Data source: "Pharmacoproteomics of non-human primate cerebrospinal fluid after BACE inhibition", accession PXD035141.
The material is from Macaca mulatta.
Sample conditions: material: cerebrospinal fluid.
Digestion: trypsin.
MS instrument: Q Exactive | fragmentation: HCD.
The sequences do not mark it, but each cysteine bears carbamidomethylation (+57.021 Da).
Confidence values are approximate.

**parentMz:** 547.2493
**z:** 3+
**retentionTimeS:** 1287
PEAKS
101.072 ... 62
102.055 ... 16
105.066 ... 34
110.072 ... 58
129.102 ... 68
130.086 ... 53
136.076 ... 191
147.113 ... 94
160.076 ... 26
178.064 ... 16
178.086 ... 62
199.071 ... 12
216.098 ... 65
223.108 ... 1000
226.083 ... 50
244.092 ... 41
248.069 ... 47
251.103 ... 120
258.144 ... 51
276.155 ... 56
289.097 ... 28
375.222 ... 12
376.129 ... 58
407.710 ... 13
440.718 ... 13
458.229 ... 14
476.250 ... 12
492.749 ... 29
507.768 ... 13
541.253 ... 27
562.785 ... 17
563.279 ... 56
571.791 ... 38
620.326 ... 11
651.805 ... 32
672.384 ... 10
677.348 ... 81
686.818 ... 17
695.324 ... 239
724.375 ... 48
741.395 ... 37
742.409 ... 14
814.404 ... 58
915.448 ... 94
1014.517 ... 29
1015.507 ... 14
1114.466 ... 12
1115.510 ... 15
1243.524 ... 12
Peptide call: SYSCQVTHGGSTVEK
Estimated confidence: 0.75
Alternative assignments: none
Observed mass: 1638.726 Da
Peak labels:
mz,ion
101.072,imm(Q)
102.055,imm(E)
110.072,imm(H)
129.102,y1-H2O
130.086,y1-NH3
136.076,imm(Y)
147.113,y1
223.108,a2
248.069,internal SC
251.103,b2
258.144,y2-H2O
276.155,y2
289.097,internal CQ
375.222,y3
376.129,internal SCQ
407.710,y8++
458.229,y9++
507.768,y10++
541.253,p-H2O+++
562.785,y11-H2O++
563.279,y11-NH3++
571.791,y11++
620.326,y6
651.805,y12++
677.348,y7
686.818,y13-NH3++
695.324,y13++
814.404,y8
915.448,y9
1014.517,y10